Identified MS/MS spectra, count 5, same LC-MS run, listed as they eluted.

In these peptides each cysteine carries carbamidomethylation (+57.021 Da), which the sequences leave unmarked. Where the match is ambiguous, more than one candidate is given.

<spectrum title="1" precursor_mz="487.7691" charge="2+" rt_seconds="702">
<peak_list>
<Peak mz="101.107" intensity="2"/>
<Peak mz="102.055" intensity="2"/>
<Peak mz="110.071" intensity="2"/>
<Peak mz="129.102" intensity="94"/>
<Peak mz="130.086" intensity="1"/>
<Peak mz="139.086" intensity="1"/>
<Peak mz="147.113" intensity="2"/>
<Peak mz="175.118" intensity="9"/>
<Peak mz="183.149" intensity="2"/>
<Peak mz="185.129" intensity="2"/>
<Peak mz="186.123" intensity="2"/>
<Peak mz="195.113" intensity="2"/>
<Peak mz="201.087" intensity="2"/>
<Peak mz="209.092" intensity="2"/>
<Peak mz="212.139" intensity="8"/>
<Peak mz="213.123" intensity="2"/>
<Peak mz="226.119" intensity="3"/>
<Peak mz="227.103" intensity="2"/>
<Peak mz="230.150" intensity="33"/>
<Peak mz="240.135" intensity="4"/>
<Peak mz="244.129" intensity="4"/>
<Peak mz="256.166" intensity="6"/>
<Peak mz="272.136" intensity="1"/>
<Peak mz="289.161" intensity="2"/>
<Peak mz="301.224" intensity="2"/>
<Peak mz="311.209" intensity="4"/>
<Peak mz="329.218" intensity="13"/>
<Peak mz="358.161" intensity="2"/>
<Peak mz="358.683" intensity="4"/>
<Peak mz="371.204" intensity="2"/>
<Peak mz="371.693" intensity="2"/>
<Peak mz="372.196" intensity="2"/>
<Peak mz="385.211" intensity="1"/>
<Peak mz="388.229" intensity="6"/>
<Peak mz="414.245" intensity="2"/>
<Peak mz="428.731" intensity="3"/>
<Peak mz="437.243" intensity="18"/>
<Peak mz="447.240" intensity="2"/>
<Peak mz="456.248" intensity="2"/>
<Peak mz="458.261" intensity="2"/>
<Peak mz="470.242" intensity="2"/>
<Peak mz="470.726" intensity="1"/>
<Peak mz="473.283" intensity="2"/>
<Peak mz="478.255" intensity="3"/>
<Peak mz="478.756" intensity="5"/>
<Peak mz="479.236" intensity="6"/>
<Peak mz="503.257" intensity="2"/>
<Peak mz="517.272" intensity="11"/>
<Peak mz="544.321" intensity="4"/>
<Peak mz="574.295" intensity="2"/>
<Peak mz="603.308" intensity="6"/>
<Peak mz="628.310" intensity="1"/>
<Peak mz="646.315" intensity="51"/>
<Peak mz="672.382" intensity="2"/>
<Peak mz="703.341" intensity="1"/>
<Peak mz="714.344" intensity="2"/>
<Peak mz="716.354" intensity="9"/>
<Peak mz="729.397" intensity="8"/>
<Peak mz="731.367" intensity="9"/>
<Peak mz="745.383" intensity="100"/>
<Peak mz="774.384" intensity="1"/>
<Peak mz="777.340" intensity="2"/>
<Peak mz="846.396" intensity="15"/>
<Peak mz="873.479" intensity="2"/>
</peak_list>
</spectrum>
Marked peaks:
m/z 175.118: y(1) +R
m/z 289.161: y(2) +N
m/z 388.229: y(3) +V
m/z 517.272: y(4) +E
m/z 646.315: y(5) +E
m/z 745.383: y(6) +V
m/z 873.479: y(7) +K
m/z 437.243: y(7)++
m/z 230.150: b(2) +TK
m/z 329.218: b(3) +V
m/z 458.261: b(4) +E
m/z 272.136: y(2)-NH3
m/z 371.204: y(3)-NH3
m/z 628.310: y(5)-H2O
m/z 428.731: y(7)-NH3++
m/z 212.139: b(2)-H2O
m/z 213.123: b(2)-NH3
m/z 311.209: b(3)-H2O
m/z 301.224: a(3)
m/z 478.756: precursor-H2O++
m/z 358.161: VEE internal
m/z 101.107: K immonium
m/z 102.055: E immonium
Possible identities:
- TKVEEVNR [confident]
Theoretical neutral mass: 973.5193 Da
Precursor mass error: +4.5 ppm
Share of listed intensity explained: 55%
Species: Homo sapiens
Measured neutral mass: 973.524 Da
Order taken from the database: none

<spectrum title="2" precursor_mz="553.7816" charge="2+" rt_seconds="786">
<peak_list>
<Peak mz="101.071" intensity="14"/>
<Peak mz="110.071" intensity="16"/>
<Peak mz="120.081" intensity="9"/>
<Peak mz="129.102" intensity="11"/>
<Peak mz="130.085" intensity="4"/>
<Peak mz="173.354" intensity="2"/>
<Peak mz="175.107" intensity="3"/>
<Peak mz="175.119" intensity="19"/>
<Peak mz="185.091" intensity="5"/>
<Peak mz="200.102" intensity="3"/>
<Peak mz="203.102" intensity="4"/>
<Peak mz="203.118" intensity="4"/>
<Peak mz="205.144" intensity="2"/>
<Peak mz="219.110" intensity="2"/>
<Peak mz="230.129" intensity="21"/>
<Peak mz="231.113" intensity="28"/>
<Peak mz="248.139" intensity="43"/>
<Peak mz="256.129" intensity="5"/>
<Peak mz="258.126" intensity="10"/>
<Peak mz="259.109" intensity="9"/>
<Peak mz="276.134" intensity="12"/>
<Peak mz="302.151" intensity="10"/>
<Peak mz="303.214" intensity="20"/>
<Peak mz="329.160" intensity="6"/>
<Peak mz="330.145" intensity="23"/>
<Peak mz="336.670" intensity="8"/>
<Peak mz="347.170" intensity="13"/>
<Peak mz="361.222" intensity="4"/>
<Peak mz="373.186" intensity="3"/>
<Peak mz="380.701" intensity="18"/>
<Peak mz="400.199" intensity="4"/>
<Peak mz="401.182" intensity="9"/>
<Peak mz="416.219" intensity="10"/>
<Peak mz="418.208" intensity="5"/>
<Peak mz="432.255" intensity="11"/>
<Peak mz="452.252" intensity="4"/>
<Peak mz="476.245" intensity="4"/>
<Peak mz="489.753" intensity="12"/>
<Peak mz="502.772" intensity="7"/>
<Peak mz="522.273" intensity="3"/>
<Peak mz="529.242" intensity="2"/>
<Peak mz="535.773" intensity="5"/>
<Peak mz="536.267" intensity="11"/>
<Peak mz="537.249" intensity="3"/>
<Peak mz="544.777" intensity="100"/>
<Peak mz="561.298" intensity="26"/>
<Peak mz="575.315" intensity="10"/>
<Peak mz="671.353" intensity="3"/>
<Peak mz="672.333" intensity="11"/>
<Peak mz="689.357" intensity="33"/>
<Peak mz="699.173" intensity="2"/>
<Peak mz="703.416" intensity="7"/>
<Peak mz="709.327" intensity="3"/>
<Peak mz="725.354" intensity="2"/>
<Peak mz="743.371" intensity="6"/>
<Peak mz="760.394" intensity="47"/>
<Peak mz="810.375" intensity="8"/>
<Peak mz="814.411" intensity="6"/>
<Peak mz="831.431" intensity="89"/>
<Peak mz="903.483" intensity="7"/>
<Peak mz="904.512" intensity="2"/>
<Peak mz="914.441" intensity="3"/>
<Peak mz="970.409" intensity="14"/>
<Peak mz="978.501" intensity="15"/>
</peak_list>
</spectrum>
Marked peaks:
m/z 175.119: y(1) +R
m/z 303.214: y(2) +K
m/z 432.255: y(3) +E
m/z 561.298: y(4) +E
m/z 689.357: y(5) +Q
m/z 760.394: y(6) +A
m/z 380.701: y(6)++
m/z 831.431: y(7) +A
m/z 416.219: y(7)++
m/z 978.501: y(8) +F
m/z 489.753: y(8)++
m/z 276.134: b(2) +QF
m/z 347.170: b(3) +A
m/z 418.208: b(4) +A
m/z 671.353: y(5)-H2O
m/z 672.333: y(5)-NH3
m/z 336.670: y(5)-NH3++
m/z 743.371: y(6)-NH3
m/z 814.411: y(7)-NH3
m/z 258.126: b(2)-H2O
m/z 259.109: b(2)-NH3
m/z 329.160: b(3)-H2O
m/z 330.145: b(3)-NH3
m/z 400.199: b(4)-H2O
m/z 401.182: b(4)-NH3
m/z 529.242: b(5)-NH3
m/z 914.441: b(8)-H2O
m/z 101.071: a(1)
m/z 248.139: a(2)
m/z 544.777: precursor-H2O++
m/z 200.102: AQ internal
m/z 120.081: F immonium
Possible identities:
- QFAAQEEKR [confident]
Theoretical neutral mass: 1105.5516 Da
Precursor mass error: -2.7 ppm
Share of listed intensity explained: 73%
Species: Homo sapiens
Measured neutral mass: 1105.549 Da
Order taken from the database: none

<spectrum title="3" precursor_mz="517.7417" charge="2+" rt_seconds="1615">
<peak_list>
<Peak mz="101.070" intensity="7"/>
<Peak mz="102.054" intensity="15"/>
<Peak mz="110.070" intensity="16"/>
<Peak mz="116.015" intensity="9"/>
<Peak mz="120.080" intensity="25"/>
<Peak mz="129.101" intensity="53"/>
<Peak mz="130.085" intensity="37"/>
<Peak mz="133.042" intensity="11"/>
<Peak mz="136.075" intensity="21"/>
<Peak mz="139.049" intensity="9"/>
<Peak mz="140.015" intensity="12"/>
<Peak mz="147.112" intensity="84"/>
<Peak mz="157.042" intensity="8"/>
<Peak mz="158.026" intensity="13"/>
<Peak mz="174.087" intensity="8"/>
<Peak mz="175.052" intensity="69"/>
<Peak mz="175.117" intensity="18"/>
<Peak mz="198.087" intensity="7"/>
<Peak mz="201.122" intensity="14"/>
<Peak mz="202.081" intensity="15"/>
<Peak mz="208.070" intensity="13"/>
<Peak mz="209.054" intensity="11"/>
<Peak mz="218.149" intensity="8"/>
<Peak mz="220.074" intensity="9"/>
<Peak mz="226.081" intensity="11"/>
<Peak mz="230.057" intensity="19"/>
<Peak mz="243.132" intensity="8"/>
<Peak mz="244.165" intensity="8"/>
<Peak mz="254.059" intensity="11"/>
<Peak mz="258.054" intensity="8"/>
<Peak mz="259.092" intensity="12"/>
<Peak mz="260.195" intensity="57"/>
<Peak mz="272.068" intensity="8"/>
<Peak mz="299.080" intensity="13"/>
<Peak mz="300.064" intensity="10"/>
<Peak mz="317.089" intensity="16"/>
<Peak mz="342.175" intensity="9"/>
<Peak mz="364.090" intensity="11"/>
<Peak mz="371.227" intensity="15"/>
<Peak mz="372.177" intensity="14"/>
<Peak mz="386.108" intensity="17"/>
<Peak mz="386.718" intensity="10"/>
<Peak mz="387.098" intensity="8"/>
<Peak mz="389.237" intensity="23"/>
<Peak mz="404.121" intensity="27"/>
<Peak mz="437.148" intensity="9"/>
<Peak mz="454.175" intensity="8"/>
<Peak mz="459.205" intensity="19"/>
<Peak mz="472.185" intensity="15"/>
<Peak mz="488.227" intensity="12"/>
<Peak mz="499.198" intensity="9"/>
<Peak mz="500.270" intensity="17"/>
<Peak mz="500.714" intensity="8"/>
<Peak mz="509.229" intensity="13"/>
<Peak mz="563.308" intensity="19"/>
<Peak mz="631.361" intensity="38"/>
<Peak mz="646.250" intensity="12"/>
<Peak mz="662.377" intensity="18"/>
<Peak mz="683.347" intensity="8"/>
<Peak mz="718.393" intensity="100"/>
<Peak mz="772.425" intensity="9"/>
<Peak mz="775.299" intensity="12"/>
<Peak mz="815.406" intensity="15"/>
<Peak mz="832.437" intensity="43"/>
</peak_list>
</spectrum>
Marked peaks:
m/z 147.112: y(1) +K
m/z 260.195: y(2) +I
m/z 389.237: y(3) +E
m/z 631.361: y(5) +LE
m/z 718.393: y(6) +S
m/z 832.437: y(7) +N
m/z 317.089: b(2) +[+42.0106]-CN
m/z 404.121: b(3) +S
m/z 646.250: b(5) +LE
m/z 129.101: y(1)-H2O
m/z 130.085: y(1)-NH3
m/z 371.227: y(3)-H2O
m/z 500.270: y(4)-H2O
m/z 815.406: y(7)-NH3
m/z 299.080: b(2)-H2O
m/z 300.064: b(2)-NH3
m/z 386.108: b(3)-H2O
m/z 387.098: b(3)-NH3
m/z 499.198: b(4)-H2O
m/z 175.052: a(1)
m/z 509.229: precursor-NH3++
m/z 174.087: NS-CO internal
m/z 201.122: SL internal
m/z 202.081: NS internal
m/z 243.132: LE internal
m/z 259.092: EE internal
m/z 459.205: SLEE internal
m/z 102.054: E immonium
m/z 133.042: C(cam) immonium
Possible identities:
- [+42.0106]-CNSLEEIK [confident]
Theoretical neutral mass: 1033.4750 Da
Precursor mass error: -6.0 ppm
Share of listed intensity explained: 65%
Species: Homo sapiens
Measured neutral mass: 1033.469 Da
Order taken from the database: L4-E5

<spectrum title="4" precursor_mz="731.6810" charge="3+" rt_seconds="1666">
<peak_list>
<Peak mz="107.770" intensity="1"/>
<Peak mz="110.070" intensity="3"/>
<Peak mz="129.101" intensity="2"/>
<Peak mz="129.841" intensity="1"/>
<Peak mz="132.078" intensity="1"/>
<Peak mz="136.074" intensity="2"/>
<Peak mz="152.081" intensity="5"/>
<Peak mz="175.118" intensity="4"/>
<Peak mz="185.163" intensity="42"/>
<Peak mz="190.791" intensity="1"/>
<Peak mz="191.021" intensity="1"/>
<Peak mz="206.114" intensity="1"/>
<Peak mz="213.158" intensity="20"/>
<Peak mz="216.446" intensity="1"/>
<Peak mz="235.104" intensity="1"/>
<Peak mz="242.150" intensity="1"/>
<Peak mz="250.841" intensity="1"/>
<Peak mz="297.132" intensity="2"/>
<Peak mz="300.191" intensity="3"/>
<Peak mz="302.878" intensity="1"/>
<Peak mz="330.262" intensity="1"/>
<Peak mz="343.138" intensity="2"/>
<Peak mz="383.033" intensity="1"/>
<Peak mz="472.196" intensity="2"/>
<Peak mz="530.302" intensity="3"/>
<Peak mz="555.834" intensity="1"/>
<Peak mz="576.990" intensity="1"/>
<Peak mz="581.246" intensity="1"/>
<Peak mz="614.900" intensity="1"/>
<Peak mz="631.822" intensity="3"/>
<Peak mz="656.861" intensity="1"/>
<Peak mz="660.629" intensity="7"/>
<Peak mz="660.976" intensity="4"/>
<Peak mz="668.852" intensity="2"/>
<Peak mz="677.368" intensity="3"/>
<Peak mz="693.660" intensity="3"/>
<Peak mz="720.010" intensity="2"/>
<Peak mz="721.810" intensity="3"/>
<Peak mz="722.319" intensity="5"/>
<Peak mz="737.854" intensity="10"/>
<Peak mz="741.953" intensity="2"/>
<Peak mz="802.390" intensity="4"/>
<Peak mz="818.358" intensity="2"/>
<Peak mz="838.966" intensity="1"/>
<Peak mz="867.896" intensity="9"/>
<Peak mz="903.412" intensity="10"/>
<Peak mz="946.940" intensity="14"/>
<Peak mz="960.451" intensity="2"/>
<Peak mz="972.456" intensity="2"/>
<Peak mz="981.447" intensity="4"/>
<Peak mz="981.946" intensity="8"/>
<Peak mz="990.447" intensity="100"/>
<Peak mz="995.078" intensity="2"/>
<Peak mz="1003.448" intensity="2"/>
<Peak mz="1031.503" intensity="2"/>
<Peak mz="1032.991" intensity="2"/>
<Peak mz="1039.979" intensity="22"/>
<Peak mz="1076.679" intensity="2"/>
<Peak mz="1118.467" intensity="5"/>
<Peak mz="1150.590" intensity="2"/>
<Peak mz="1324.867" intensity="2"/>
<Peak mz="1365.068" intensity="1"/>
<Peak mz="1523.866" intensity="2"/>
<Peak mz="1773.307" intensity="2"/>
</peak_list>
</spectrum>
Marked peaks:
m/z 175.118: y(1) +R
m/z 530.302: y(5)
m/z 677.368: y(6) +F
m/z 631.822: y(10)++
m/z 737.854: y(12)++ +PD
m/z 802.390: y(13)++ +E
m/z 867.896: y(14)++ +M
m/z 903.412: y(15)++ +A
m/z 946.940: y(16)++ +S
m/z 990.447: y(17)++ +S
m/z 1039.979: y(18)++ +V
m/z 693.660: y(18)+++
m/z 213.158: b(2) +IV
m/z 300.191: b(3) +S
m/z 960.451: y(8)-NH3
m/z 981.447: y(17)-H2O++
m/z 981.946: y(17)-NH3++
m/z 185.163: a(2)
m/z 110.070: H immonium
m/z 136.074: Y immonium
Possible identities:
- IVSSAMEPDREYHFGQAVR at M+1 [probable]
Theoretical neutral mass: 2191.0480 Da
Share of listed intensity explained: 75%
Species: Homo sapiens
Measured neutral mass: 2192.021 Da (M+1 peak)
Order taken from the database: P8-D9, R10-H13, G15-V18

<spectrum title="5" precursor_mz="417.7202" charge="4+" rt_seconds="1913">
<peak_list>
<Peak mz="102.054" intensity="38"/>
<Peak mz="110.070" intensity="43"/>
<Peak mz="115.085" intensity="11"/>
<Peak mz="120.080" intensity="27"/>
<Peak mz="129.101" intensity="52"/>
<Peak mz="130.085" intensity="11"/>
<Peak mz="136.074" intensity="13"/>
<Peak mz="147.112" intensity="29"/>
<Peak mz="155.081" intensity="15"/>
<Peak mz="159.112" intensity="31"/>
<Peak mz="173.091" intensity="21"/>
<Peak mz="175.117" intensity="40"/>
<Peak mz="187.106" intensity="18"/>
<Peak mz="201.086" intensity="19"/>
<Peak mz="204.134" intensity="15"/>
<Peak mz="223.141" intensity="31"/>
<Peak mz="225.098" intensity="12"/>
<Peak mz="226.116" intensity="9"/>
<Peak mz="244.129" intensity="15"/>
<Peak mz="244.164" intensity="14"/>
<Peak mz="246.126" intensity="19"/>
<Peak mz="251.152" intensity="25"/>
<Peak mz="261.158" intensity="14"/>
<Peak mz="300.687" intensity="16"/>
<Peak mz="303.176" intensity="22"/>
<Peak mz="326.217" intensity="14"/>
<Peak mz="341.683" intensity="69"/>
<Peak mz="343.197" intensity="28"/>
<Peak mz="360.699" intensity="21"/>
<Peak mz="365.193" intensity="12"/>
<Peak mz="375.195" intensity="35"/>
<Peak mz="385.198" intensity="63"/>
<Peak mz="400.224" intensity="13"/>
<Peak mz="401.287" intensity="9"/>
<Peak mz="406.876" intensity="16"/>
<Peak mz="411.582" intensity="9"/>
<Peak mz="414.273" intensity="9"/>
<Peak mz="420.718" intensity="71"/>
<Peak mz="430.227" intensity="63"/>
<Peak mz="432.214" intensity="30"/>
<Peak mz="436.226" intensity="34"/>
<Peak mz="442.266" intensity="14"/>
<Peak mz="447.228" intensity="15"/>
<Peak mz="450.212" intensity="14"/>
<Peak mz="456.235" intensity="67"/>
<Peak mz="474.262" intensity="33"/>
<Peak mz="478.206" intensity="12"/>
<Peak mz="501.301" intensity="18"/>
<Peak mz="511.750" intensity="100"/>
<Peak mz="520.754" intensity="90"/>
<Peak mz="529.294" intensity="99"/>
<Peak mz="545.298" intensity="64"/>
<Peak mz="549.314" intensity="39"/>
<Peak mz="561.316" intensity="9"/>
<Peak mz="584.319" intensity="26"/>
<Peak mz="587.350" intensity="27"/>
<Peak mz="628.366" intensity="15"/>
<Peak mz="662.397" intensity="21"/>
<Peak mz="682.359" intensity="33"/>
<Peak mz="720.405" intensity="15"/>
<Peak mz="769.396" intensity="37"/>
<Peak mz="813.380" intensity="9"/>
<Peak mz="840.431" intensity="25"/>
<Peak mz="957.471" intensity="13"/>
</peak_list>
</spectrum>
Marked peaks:
m/z 175.117: y(1) +R
m/z 303.176: y(2) +Q
m/z 432.214: y(3) +E
m/z 545.298: y(4) +I
m/z 682.359: y(5) +H
m/z 341.683: y(5)++
m/z 769.396: y(6) +S
m/z 385.198: y(6)++
m/z 840.431: y(7) +A
m/z 420.718: y(7)++
m/z 456.235: y(8)++ +A
m/z 520.754: y(9)++ +E
m/z 187.106: b(2) +SV
m/z 430.227: b(4) +KD
m/z 529.294: b(5) +V
m/z 628.366: b(6) +V
m/z 375.195: b(11)+++
m/z 447.228: y(8)-H2O++
m/z 511.750: y(9)-H2O++
m/z 159.112: a(2)
m/z 501.301: a(5)
m/z 173.091: EA-CO internal
m/z 201.086: EA internal
m/z 225.098: SH internal
m/z 244.129: KD internal
m/z 343.197: VKD internal
m/z 442.266: VKDV internal
m/z 102.054: E immonium
m/z 110.070: H immonium
Possible identities:
- SVKDVVEAASHIEQR [confident]
Theoretical neutral mass: 1666.8638 Da
Precursor mass error: -7.3 ppm
Share of listed intensity explained: 65%
Species: Homo sapiens
Measured neutral mass: 1666.852 Da
Order taken from the database: S1-V2, K3-D4

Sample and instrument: The sample derives from Homo sapiens. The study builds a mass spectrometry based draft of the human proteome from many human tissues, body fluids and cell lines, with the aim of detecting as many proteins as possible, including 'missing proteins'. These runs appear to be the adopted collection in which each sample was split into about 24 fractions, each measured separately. Protein digestion was performed with trypsin. Frag. method: HCD.